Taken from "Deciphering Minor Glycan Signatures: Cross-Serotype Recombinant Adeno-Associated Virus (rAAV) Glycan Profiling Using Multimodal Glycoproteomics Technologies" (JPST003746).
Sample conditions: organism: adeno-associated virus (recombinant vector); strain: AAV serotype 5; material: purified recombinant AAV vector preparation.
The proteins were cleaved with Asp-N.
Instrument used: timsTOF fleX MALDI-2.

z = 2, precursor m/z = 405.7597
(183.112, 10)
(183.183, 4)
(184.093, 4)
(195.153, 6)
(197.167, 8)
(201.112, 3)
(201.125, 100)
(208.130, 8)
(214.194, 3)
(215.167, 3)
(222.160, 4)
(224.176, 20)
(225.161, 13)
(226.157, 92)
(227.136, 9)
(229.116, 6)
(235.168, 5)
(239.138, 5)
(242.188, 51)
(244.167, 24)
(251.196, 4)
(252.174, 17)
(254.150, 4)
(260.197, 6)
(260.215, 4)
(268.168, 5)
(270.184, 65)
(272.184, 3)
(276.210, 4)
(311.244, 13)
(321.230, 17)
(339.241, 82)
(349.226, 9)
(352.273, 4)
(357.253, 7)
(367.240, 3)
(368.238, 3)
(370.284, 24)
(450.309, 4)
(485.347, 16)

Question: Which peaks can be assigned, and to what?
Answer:
244.167: y2
357.253: y3
485.347: y4
229.116: b2
226.157: y2-H2O
227.136: y2-NH3
339.241: y3-H2O
201.125: a2
370.284: internal KLK

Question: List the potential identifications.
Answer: DLPKLKP 95%